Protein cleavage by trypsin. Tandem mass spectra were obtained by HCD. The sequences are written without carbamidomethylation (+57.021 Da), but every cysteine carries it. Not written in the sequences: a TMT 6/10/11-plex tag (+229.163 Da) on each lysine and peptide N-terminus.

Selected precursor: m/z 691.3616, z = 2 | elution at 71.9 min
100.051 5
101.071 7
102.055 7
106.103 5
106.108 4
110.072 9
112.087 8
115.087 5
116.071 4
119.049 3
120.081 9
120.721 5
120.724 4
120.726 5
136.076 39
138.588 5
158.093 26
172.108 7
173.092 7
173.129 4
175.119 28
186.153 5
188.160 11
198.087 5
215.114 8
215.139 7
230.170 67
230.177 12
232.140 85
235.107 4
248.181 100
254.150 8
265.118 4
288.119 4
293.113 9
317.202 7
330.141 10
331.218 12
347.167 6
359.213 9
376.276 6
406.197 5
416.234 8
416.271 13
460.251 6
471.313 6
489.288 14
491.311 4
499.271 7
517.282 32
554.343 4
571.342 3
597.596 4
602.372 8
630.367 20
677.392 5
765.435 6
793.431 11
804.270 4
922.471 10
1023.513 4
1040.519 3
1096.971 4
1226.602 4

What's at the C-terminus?
R (arginine).

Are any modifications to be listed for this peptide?
No, none.

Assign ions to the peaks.
175.119 is y1, 232.140 is y2, 347.167 is y3, 460.251 is y4, 1023.513 is y9, 359.213 is b1, 416.234 is b2, 517.282 is b3, 630.367 is b4, 793.431 is b5, 922.471 is b6, 158.093 is y1-NH3, 215.114 is y2-NH3, 330.141 is y3-NH3, 499.271 is b3-H2O, 331.218 is a1, 489.288 is a3, 602.372 is a4, 765.435 is a5, 215.139 is int(TL), 265.118 is int(YE-CO), 293.113 is int(YE), 406.197 is int(LYE), 102.055 is imm(E), 112.087 is imm(R-NH3), 136.076 is imm(Y), 230.170 is whole tag

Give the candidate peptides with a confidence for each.
EGTLYELDGR
Probability correct: 99%